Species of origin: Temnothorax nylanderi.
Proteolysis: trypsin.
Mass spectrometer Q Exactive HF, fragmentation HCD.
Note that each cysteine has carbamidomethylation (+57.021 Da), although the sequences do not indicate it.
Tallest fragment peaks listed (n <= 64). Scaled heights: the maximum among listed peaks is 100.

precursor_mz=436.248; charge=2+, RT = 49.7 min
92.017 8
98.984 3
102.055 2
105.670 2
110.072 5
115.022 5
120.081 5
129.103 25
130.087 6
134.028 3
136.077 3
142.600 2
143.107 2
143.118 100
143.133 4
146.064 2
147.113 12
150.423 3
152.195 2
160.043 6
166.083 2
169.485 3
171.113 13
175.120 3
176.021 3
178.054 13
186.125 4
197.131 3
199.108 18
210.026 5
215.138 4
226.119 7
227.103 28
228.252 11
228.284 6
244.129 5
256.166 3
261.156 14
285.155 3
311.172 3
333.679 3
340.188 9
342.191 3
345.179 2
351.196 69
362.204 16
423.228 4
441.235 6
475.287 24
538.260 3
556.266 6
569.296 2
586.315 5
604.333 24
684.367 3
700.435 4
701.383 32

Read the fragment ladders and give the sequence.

The precursor m/z of 436.248 at charge 2+ translates to a neutral mass of 870.481 Da.

y series, C-terminal residue first, counted from water plus a proton (19.018):
y1 147.113: +128.095 = K
y2 261.156: +114.043 = N
y3 362.204: +101.048 = T
y4 475.287: +113.083 = L/I
y5 604.333: +129.046 = E
y6 701.383: +97.050 = P
Remaining mass between the last y ion and MH+: 170.11 = a gap that may be A + V, or G + L/I (this step gives no order)

From these steps alone: <170.11>PELTNK. Leu and Ile weigh the same, so both are written L.

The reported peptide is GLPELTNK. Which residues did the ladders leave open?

Gap 170.11 -> GL (170.106)
Its calculated mass is 870.481 Da, and the precursor gives 870.481.

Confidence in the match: high, 99%
Marked peaks:
- 143.118: a2
- 351.196: y6^2
- 701.383: y6
- 227.103: internal PE
- 129.103: y1-H2O
- 475.287: y4
- 604.333: y5
- 199.108: internal PE-CO
- 362.204: y3
- 261.156: y2
- 171.113: b2
- 147.113: y1
- 340.188: internal LPE
- 130.087: y1-NH3
- 441.235: internal PELT
- 586.315: y5-H2O
- 244.129: y2-NH3
- 215.138: internal LT
- 342.191: y6-H2O^2
- 197.131: internal LT-H2O
- 345.179: y3-NH3
- 102.055: Imm-E